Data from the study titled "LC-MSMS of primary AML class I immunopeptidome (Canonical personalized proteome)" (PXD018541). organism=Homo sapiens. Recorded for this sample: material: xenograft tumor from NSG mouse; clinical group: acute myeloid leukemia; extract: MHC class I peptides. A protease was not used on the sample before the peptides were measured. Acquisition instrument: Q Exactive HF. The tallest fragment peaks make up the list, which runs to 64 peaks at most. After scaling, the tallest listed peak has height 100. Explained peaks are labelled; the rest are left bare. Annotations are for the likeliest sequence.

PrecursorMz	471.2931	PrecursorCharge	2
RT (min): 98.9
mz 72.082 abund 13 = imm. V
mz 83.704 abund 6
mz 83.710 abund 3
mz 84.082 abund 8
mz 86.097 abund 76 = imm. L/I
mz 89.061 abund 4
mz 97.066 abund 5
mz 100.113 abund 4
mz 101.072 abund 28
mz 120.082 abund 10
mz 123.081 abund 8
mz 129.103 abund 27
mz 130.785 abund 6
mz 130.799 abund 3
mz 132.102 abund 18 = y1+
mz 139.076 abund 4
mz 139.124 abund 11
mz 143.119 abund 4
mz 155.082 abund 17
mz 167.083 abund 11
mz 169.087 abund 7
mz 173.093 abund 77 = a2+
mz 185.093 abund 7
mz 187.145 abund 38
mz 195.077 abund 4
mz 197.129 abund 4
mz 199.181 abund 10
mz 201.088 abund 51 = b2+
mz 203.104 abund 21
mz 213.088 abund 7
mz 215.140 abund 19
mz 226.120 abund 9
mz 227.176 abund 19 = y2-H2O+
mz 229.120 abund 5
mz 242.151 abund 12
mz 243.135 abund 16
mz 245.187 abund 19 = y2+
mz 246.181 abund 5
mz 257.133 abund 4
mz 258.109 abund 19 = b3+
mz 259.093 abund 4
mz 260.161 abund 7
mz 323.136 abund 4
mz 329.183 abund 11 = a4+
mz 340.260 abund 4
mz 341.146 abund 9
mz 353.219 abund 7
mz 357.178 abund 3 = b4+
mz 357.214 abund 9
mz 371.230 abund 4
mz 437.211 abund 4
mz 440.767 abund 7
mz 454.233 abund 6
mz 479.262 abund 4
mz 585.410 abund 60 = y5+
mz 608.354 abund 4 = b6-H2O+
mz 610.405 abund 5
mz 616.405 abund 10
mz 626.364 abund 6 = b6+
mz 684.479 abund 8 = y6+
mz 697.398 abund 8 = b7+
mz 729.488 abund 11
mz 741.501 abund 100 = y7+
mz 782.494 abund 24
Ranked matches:
- AEGVLRALL	very high
Mods: none
Molecular formula: C42H76N12O12
Precursor mass error: +1.1 ppm
Protein match: E3 ubiquitin-protein ligase TRIM56 (TRIM56, Q9BRZ2)
Residues: 259-267
Taxon: Homo sapiens
Neutral mass: 940.572 Da
Order taken from the database: A1-E2, L5-R6